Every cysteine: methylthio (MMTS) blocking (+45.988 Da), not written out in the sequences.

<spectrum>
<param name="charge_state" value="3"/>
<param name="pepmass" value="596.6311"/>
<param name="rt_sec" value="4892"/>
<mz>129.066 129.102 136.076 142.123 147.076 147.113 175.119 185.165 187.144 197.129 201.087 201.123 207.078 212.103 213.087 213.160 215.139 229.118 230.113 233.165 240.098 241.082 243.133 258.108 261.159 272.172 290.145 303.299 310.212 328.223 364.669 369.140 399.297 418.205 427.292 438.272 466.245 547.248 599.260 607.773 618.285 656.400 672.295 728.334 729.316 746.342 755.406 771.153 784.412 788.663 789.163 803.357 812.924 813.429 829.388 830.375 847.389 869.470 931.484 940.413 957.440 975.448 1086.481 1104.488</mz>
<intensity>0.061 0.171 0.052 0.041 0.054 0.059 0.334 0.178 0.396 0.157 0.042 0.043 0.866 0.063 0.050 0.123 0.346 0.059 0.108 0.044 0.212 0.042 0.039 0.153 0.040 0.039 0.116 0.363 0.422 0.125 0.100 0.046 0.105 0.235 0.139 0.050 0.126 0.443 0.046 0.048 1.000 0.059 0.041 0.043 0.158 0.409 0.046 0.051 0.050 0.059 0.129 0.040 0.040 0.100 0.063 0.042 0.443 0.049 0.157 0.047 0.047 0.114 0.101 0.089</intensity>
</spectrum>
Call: LTLVEQEQTQAEQDR, probability 0.99
Molecular formula: C73H122N22O30
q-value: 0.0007
From protein: Kinesin-like protein KIF20B (Kif20b, Q80WE4)
Order not shown by the fragments: L1-T2, E5-Q6
Peak identities: 175.119 = y1; 185.165 = int LV-CO; 187.144 = a2; 197.129 = b2-H2O; 201.087 = int AE; 201.123 = int VE-CO; 212.103 = int QT-H2O; 213.160 = int LV; 215.139 = b2; 229.118 = int VE; 230.113 = int QT; 240.098 = int EQ-H2O; 258.108 = int EQ; 290.145 = y2; 310.212 = b3-H2O; 328.223 = b3; 364.669 = y6-H2O²⁺; 399.297 = a4; 418.205 = y3; 427.292 = b4; 547.248 = y4; 607.773 = y10-H2O²⁺; 618.285 = y5; 672.295 = y11-H2O²⁺; 728.334 = y6-H2O; 729.316 = y6-NH3; 746.342 = y6; 813.429 = b7; 829.388 = y7-H2O; 847.389 = y7; 957.440 = y8-H2O; 975.448 = y8; 1086.481 = y9-H2O; 1104.488 = y9

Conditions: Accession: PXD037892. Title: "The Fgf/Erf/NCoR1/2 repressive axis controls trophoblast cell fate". The sample material stems from Mus musculus. Proteins were proteolysed with trypsin. Tandem mass spectra were obtained by HCD.